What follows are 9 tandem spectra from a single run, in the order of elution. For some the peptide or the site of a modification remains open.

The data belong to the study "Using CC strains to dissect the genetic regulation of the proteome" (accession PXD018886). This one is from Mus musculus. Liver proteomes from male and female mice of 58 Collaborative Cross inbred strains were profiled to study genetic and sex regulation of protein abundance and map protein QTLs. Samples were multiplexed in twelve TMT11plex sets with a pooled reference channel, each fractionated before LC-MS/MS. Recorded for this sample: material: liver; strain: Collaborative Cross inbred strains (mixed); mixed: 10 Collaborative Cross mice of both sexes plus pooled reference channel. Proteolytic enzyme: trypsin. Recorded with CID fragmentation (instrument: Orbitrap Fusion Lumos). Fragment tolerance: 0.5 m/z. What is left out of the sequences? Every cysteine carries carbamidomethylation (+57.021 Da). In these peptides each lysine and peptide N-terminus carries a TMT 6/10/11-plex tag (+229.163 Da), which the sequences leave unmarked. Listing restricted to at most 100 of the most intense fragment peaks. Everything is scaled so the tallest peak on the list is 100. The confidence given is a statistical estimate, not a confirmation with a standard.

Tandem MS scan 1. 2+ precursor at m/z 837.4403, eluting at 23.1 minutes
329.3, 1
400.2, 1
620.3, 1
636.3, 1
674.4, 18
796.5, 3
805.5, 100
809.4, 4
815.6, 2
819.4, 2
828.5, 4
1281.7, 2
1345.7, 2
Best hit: VATYM(ox)SGVGLTSSR (low, 60%)
Marked peaks: 620.3 (y6) | 329.3 (b1) | 400.2 (b2) | 828.5 (prec-H2O^2)

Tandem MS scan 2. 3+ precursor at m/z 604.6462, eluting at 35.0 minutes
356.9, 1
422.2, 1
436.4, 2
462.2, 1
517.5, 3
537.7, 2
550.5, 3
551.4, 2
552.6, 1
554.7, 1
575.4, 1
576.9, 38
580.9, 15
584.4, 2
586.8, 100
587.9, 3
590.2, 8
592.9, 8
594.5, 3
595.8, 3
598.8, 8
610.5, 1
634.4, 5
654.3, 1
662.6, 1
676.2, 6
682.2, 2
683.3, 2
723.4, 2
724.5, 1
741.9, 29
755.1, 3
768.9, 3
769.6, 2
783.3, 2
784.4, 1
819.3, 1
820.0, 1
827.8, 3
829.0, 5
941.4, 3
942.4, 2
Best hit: RPAWMGTTGYWTR (high, 90%)
Marked peaks: 682.2 (y5) | 783.3 (y6) | 941.4 (y8) | 594.5 (b9^2) | 768.9 (b11^2) | 723.4 (b4-NH3) | 598.8 (prec-H2O^3) | 784.4 (y6 13C) | 942.4 (y8 13C)

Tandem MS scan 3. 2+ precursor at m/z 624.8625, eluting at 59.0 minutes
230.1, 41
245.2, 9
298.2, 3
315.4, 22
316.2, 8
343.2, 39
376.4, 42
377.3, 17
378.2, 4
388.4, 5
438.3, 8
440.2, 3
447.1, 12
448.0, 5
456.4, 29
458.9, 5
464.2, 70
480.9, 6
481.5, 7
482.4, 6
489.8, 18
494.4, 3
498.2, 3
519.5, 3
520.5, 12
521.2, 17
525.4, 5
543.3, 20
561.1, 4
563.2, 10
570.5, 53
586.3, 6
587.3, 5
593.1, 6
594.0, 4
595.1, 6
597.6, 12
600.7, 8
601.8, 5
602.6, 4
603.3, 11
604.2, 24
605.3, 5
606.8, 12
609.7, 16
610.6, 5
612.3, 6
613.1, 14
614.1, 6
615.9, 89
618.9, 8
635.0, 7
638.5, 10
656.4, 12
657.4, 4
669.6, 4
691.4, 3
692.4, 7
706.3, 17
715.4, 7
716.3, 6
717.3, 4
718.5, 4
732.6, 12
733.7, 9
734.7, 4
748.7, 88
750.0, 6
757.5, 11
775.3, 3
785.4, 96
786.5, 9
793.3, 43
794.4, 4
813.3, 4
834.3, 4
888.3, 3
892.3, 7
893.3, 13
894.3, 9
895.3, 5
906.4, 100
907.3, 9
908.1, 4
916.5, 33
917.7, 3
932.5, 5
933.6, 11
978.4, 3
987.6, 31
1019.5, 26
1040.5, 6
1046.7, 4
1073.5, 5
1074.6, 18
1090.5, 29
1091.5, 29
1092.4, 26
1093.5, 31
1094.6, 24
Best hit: ILSLEMASR (very high, 99%)
Marked peaks: 464.2 (y4) | 593.1 (y5) | 706.3 (y6) | 793.3 (y7) | 906.4 (y8) | 343.2 (b1) | 456.4 (b2) | 543.3 (b3) | 656.4 (b4) | 785.4 (b5) | 916.5 (b6) | 987.6 (b7) | 1074.6 (b8) | 775.3 (y7-H2O) | 438.3 (b2-H2O) | 525.4 (b3-H2O) | 638.5 (b4-H2O) | 757.5 (a5) | 615.9 (prec-H2O^2) | 657.4 (b4 13C) | 786.5 (b5 13C) | 794.4 (y7 13C) | 907.3 (y8 13C) | 917.7 (b6 13C)

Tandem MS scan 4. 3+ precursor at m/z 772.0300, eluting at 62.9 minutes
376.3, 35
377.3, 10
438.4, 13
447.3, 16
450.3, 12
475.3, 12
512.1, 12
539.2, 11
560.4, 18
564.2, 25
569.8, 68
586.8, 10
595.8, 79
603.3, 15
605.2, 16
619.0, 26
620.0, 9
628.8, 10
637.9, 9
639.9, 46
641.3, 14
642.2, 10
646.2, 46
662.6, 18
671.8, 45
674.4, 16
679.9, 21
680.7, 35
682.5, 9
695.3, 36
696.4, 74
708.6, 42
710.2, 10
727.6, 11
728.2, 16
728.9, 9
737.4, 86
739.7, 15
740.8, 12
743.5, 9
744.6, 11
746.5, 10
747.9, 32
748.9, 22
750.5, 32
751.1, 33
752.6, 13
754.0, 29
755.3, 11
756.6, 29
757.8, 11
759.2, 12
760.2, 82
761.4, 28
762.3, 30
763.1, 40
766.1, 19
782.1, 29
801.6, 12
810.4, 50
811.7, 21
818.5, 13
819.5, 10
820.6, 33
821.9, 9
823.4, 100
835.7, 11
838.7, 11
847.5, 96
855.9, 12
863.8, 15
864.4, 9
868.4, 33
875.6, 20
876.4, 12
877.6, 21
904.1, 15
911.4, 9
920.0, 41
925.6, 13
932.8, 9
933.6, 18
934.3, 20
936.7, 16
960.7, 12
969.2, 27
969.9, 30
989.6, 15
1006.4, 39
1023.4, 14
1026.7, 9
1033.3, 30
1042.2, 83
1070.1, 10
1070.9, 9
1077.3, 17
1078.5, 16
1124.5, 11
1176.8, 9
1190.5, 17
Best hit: CQGSGEDNLTSLGAMNFAGR (high, 90%)
Marked peaks: 450.3 (y4) | 564.2 (y5) | 695.3 (y6) | 823.4 (y8) | 1124.5 (y11) | 1077.3 (b8) | 1190.5 (b9) | 646.2 (b10^2) | 746.5 (b12^2) | 810.4 (b14^2) | 1006.4 (b17^2) | 1042.2 (b18^2) | 737.4 (b12-H2O^2)

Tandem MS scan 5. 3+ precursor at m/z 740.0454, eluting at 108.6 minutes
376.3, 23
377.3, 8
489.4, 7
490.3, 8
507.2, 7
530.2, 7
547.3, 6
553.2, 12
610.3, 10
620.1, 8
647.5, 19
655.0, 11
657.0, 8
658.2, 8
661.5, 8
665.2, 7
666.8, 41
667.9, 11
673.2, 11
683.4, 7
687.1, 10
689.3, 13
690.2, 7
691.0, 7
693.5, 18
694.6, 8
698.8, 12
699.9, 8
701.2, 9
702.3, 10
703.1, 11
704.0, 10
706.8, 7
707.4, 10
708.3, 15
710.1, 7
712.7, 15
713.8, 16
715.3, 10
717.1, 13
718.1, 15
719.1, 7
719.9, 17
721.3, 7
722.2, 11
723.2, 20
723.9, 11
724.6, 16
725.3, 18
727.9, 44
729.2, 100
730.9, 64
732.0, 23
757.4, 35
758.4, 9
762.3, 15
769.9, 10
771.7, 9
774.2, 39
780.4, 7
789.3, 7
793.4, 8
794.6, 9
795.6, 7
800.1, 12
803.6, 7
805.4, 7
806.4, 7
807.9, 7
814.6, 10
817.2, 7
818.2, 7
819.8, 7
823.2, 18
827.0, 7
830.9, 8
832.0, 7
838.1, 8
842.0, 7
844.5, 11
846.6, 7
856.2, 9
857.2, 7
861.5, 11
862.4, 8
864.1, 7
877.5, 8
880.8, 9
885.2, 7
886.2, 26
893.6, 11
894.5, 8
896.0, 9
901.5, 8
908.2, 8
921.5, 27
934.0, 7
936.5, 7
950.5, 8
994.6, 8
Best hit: DEDAGGFIANLEPVALSDR (high, 90%)
Marked peaks: 490.3 (y4) | 757.4 (y7) | 886.2 (y8) | 717.1 (b5) | 774.2 (b6) | 553.2 (b9^2) | 610.3 (b10^2) | 666.8 (b11^2) | 730.9 (b12^2) | 921.5 (b16^2 or b7) | 758.4 (y7 13C)

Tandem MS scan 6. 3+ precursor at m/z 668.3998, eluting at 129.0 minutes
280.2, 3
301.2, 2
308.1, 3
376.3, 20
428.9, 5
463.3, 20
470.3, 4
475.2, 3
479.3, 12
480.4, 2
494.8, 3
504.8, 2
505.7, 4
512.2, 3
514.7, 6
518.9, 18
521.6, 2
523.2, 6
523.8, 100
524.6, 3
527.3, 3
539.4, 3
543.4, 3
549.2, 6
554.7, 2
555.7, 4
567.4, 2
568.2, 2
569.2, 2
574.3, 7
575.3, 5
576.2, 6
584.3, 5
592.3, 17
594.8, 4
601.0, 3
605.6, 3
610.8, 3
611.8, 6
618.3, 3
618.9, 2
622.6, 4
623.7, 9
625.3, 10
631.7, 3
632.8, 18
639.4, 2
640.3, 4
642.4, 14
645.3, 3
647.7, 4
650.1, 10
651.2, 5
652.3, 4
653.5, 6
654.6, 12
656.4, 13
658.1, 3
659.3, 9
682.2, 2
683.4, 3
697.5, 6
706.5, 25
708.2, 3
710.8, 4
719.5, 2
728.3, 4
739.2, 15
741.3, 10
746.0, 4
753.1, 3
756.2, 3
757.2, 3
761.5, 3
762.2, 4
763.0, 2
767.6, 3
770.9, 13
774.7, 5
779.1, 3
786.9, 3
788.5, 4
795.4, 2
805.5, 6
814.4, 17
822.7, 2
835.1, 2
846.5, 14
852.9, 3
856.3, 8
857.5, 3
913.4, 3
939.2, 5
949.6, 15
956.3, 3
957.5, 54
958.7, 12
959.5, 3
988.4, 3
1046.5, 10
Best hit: SILVVDTPPIFESK (very high, 99%)
Marked peaks: 376.3 (y1) | 463.3 (y2) | 592.3 (y3) | 739.2 (y4) | 949.6 (y6) | 1046.5 (y7) | 523.8 (y7^2) | 543.4 (b3) | 642.4 (b4) | 957.5 (b7) | 479.3 (b7^2) | 632.8 (b10^2) | 706.5 (b11^2) | 770.9 (b12^2) | 814.4 (b13^2) | 518.9 (b8-H2O^2) | 958.7 (b7 13C)

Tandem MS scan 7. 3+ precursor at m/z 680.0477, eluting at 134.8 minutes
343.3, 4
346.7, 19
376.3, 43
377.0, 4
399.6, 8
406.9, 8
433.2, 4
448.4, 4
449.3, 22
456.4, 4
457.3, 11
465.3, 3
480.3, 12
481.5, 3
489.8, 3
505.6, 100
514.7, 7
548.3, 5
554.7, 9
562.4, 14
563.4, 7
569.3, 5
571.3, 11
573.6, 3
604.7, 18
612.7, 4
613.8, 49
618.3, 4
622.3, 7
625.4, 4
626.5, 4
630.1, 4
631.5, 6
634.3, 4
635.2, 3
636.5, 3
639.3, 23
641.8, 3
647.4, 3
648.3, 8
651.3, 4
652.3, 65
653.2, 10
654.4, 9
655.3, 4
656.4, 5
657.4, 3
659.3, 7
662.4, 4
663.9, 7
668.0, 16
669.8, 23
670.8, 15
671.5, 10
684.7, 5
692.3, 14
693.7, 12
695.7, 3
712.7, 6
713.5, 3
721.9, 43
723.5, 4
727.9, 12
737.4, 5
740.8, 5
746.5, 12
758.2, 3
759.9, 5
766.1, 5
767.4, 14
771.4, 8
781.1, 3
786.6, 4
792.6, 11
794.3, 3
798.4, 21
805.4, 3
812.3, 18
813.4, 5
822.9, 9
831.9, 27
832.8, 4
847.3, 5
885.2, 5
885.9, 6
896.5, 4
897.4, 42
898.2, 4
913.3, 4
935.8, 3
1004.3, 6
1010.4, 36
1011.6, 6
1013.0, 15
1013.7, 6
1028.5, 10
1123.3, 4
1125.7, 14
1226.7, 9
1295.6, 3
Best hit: LLINDVLDTCFEK (very high, 99%)
Marked peaks: 376.3 (y1) | 652.3 (y3) | 812.3 (y4) | 913.3 (y5) | 457.3 (y5^2) | 1028.5 (y6) | 514.7 (y6^2) | 571.3 (y7^2) | 343.3 (b1) | 569.3 (b3) | 798.4 (b5) | 897.4 (b6) | 449.3 (b6^2) | 1010.4 (b7) | 505.6 (b7^2) | 1125.7 (b8) | 1226.7 (b9) | 613.8 (b9^2) | 693.7 (b10^2) | 767.4 (b11^2) | 831.9 (b12^2) | 634.3 (y3-H2O) | 794.3 (y4-H2O) | 604.7 (b9-H2O^2) | 822.9 (b12-H2O^2) | 653.2 (y3 13C) | 813.4 (y4 13C) | 1011.6 (b7 13C)

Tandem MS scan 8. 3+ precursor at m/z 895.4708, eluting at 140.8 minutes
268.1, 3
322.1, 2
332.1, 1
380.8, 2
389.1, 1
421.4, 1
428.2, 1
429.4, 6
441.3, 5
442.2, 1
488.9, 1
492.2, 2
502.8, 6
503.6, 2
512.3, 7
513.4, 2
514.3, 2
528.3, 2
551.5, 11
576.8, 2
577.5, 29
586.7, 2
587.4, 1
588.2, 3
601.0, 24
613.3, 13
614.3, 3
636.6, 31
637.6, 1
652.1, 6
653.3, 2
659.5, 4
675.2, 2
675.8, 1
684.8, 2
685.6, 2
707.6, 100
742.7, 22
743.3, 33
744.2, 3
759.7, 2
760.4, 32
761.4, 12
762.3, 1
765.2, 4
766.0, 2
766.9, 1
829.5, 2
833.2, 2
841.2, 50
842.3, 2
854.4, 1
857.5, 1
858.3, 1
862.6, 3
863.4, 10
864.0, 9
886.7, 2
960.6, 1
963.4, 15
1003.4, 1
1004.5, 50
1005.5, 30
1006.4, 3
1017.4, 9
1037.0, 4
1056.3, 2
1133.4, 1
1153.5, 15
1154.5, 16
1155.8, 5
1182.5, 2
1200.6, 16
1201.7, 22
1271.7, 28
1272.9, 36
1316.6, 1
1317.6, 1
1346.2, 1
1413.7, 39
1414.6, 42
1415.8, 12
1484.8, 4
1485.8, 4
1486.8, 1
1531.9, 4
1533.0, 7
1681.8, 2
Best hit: NLGVFPFPVAPYPYQLCAVM(ox)R (very high, 99%)
Marked peaks: 652.1 (y5) | 765.2 (y6) | 1153.5 (y9) | 577.5 (y9^2) | 1413.7 (y11) | 707.6 (y11^2) | 1484.8 (y12) | 743.3 (y12^2) | 841.2 (y14^2) | 963.4 (y16^2) | 1037.0 (y17^2) | 613.3 (b4) | 760.4 (b5) | 1004.5 (b7) | 502.8 (b7^2) | 551.5 (b8^2) | 1200.6 (b9) | 601.0 (b9^2) | 1271.7 (b10) | 636.6 (b10^2) | 684.8 (b11^2) | 1531.9 (b12) | 1017.4 (b16^2) | 829.5 (a6) | 614.3 (b4 13C) | 761.4 (b5 13C) | 766.0 (y6 13C) | 1005.5 (b7 13C) | 1414.6 (y11 13C) | 1485.8 (y12 13C)

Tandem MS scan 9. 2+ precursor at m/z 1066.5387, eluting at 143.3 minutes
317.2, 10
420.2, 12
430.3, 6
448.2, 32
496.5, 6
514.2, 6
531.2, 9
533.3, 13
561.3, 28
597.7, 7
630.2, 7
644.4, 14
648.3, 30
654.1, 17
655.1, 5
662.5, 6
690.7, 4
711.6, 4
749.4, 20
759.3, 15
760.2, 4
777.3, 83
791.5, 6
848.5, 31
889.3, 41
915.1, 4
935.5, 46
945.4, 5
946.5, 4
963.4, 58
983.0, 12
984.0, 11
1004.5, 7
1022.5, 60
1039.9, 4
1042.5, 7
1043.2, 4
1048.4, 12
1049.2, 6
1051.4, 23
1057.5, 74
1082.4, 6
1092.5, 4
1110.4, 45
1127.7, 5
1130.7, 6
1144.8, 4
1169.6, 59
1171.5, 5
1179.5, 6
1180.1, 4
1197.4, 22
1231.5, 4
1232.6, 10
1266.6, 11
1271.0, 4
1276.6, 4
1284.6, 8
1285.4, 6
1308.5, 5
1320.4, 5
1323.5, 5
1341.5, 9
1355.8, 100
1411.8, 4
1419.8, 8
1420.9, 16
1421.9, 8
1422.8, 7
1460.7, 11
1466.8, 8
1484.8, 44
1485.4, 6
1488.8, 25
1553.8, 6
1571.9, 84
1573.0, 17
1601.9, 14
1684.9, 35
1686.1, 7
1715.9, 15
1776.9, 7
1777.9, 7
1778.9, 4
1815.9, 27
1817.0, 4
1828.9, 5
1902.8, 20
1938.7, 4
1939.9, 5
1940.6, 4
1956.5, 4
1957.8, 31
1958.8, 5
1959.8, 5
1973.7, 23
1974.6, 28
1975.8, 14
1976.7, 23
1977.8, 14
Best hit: SMLSEWFSSGFLNLER (very high, 99%)
Marked peaks: 531.2 (y4) | 644.4 (y5) | 791.5 (y6) | 848.5 (y7) | 935.5 (y8) | 1022.5 (y9) | 1169.6 (y10) | 1355.8 (y11) | 1484.8 (y12) | 1571.9 (y13) | 1684.9 (y14) | 1815.9 (y15) | 317.2 (b1) | 448.2 (b2) | 561.3 (b3) | 648.3 (b4) | 777.3 (b5) | 963.4 (b6) | 1110.4 (b7) | 1197.4 (b8) | 1284.6 (b9) | 1341.5 (b10) | 1488.8 (b11) | 1601.9 (b12) | 1715.9 (b13) | 1828.9 (b14) | 1957.8 (b15) | 514.2 (y4-NH3) | 1004.5 (y9-H2O) | 1466.8 (y12-H2O) | 1553.8 (y13-H2O) | 430.3 (b2-H2O) | 630.2 (b4-H2O) | 759.3 (b5-H2O) | 945.4 (b6-H2O) | 1092.5 (b7-H2O) | 1179.5 (b8-H2O) | 1266.6 (b9-H2O) | 1323.5 (b10-H2O) | 420.2 (a2) | 533.3 (a3) | 749.4 (a5) | 1082.4 (a7) | 1460.7 (a11) | 1057.5 (prec-H2O^2) | 760.2 (b5-H2O 13C) | 1573.0 (y13 13C) | 1686.1 (y14 13C) | 1817.0 (y15 13C) | 1958.8 (b15 13C)